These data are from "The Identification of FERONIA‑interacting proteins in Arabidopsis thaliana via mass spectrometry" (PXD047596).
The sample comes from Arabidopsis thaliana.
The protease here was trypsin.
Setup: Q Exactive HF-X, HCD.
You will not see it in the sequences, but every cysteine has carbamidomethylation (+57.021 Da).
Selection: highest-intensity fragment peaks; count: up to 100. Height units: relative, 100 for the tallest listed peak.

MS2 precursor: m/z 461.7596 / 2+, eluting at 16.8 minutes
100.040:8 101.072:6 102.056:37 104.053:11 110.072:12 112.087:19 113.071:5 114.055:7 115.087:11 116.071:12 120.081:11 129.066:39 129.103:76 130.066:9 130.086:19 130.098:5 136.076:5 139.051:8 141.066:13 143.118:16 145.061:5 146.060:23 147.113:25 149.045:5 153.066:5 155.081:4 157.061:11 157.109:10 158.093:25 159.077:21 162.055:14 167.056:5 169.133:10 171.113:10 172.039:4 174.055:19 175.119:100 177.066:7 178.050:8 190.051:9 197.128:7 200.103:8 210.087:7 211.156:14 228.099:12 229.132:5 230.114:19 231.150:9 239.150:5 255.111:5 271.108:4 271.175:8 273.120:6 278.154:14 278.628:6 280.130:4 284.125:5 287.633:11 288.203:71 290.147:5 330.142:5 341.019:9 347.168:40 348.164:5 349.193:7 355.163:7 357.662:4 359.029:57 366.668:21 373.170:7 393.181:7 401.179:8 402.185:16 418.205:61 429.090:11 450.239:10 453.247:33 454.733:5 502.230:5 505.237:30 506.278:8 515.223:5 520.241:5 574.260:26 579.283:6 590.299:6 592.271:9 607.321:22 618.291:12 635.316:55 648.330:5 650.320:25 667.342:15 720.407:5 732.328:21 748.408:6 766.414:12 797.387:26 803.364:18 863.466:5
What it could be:
1. RVYSEIR - confident
Mods: none | Molecular formula: C40H67N13O12 | Monoisotopic mass: 921.5032 Da | Mass error: +1.6 ppm | Bond coverage: 5 of 6 | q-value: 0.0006 | Source protein: AT4g30010/F6G3_40 (At4g30010, Q9SZV4) | Protein positions: 5-11 | Protein's organism: Arabidopsis thaliana
Marked peaks: 175.119 -> y1 | 288.203 -> y2 | 635.316 -> b5 | 102.056 -> immonium E | 453.247 -> precursor-NH3 2+ | 158.093 -> y1-NH3 | 650.320 -> y5-NH3 | 607.321 -> a5 | 112.087 -> immonium R-NH3 | 667.342 -> y5 | 766.414 -> y6 | 618.291 -> b5-NH3 | 157.109 -> y1-H2O | 506.278 -> b4 | 271.175 -> y2-NH3 | 748.408 -> b6 | 136.076 -> immonium Y | 239.150 -> b2-NH3 | 720.407 -> a6